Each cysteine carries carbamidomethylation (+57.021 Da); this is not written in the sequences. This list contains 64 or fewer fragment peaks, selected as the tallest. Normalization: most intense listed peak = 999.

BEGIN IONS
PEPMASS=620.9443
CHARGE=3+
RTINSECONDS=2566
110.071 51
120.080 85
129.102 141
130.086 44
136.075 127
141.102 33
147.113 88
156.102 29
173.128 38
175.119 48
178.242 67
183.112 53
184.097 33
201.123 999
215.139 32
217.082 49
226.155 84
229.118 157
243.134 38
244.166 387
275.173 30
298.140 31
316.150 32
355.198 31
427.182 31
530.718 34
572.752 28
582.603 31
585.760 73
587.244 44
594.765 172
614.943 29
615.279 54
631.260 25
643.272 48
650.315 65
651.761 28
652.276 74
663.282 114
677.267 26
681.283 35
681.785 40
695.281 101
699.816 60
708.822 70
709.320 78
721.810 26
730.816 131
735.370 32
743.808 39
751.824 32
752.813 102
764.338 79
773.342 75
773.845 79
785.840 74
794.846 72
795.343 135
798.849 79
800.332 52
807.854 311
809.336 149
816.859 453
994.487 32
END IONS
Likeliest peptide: DLSEIDGVSGTVNYEPK with a calcium ion in place of two protons (+37.947 Da) (unlocalised) [very likely, 90%]
Neutral mass: 1859.811 Da
Ion assignments:
a_2 201.123
y_15^2 816.859
y_2 244.166
y_15-H2O^2 807.854
b_2 229.118
y_1-H2O 129.102
imm Y 136.075
y_1 147.113
y_2-H2O 226.155
y_14^2 isotope 773.845
y_14-H2O^2 764.338
y_13^2 isotope 709.320
y_14^2 773.342
y_12^2 652.276
y_13^2 708.822
y_5 650.315
y_13-H2O^2 699.816
prec-H2O^3 isotope 615.279
int(SE) 217.082
y_12-H2O^2 643.272
y_1-NH3 130.086
int(EI) 243.134
y_9 994.487
int(EI-CO) 215.139
b_3 316.150
b_4-H2O 427.182
y_16^3 582.603
b_3-H2O 298.140
y_3-H2O 355.198
prec-H2O^3 614.943

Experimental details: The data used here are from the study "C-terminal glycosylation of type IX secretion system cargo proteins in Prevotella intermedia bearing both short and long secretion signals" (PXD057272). Sample origin: Prevotella intermedia ATCC 25611 = DSM 20706. Experimental condition: strain: ATCC 25611; medium: brain-heart infusion and tryptic soy broth with hemin, vitamin K and cysteine; time: 24 h growth. The digestion used trypsin. Spectrometer: Orbitrap Fusion Lumos.